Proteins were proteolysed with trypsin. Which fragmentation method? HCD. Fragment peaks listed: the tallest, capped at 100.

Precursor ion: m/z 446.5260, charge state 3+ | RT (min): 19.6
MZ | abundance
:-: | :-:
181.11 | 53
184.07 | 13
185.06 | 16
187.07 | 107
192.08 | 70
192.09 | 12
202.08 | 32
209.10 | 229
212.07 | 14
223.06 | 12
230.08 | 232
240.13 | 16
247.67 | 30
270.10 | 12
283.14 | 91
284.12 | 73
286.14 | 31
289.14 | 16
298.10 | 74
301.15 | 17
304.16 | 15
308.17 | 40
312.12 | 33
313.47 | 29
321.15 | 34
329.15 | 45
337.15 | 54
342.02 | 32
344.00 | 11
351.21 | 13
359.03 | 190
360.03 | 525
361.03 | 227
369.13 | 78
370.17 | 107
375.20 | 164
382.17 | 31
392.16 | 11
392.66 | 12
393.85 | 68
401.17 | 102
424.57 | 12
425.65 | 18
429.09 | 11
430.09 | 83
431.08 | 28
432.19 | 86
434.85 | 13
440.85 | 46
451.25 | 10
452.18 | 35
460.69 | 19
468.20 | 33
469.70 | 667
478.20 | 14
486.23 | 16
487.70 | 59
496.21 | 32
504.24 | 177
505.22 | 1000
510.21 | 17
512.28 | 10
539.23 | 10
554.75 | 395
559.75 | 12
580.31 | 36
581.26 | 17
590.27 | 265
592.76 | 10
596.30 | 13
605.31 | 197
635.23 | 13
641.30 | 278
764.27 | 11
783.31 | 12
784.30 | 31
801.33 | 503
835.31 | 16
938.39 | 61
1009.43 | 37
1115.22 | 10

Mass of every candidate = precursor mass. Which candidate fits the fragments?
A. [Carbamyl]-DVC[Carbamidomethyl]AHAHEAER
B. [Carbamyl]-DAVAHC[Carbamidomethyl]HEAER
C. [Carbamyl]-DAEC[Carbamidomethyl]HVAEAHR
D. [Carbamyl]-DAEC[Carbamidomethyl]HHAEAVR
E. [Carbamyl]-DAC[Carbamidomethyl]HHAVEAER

Selected: B, [Carbamyl]-DAVAHC[Carbamidomethyl]HEAER. Ion matches (b and y): 6 for A, 15 for B, 3 for C, 3 for D and 6 for E.

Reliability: 99%
Peaks accounted for: 304.16 -> y2 | 375.20 -> y3 | 504.24 -> y4 | 641.30 -> y5 | 321.15 -> y5^2 | 801.33 -> y6 | 401.17 -> y6^2 | 938.39 -> y7 | 469.70 -> y7^2 | 1009.43 -> y8 | 505.22 -> y8^2 | 337.15 -> y8^3 | 554.75 -> y9^2 | 370.17 -> y9^3 | 590.27 -> y10^2 | 393.85 -> y10^3 | 230.08 -> b2 | 329.15 -> b3 | 486.23 -> y4-H2O | 783.31 -> y6-H2O | 784.30 -> y6-NH3 | 392.16 -> y6-H2O^2 | 392.66 -> y6-NH3^2 | 460.69 -> y7-H2O^2 | 496.21 -> y8-H2O^2 | 581.26 -> y10-H2O^2 | 212.07 -> b2-H2O | 382.17 -> b4-H2O | 202.08 -> a2 | 301.15 -> a3 | 440.85 -> p-NH3^3 | 181.11 -> internal AH-CO | 209.10 -> internal AH | 270.10 -> internal HC[Carbamidomethyl]-CO | 298.10 -> internal HC[Carbamidomethyl] | 308.17 -> internal VAH | 369.13 -> internal AHC[Carbamidomethyl] | 468.20 -> internal VAHC[Carbamidomethyl]